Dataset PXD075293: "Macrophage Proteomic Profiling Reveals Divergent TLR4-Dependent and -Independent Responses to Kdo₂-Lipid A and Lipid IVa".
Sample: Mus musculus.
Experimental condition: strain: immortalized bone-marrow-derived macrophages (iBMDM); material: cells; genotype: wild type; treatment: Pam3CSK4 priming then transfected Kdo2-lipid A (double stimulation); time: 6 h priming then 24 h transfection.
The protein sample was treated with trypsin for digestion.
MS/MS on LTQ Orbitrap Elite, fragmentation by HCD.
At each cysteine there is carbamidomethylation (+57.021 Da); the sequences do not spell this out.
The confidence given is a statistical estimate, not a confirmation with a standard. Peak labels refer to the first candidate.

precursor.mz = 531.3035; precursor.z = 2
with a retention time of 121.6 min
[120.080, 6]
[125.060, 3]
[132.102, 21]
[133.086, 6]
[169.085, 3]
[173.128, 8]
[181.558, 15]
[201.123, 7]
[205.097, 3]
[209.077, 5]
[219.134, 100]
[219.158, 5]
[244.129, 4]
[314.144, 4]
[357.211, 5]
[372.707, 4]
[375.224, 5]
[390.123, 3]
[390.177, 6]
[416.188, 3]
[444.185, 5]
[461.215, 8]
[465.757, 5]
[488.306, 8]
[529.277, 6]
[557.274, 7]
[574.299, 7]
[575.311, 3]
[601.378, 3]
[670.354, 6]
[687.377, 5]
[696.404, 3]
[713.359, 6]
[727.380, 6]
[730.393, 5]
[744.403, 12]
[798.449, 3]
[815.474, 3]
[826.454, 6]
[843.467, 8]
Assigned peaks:
imm F 120.080
y1 132.102
y2-H2O 201.123
b2 205.097
y2 219.134
GVS internal 244.129
GANA internal 314.144
y4-H2O 357.211
y4 375.224
b4 390.177
b5-NH3 444.185
b5 461.215
y5 488.306
b6-NH3 557.274
b6 574.299
b7-NH3 670.354
b7 687.377
b8-NH3 727.380
b8 744.403
a9 815.474
b9-NH3 826.454
b9 843.467
Shortlist:
1. FGANAILGVSL	99%
PTMs: none; Precursor error: +0.7 ppm; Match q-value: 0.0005; Measured neutral mass: 1060.592 Da; Stretches of unproven order: F1-G2, A3-N4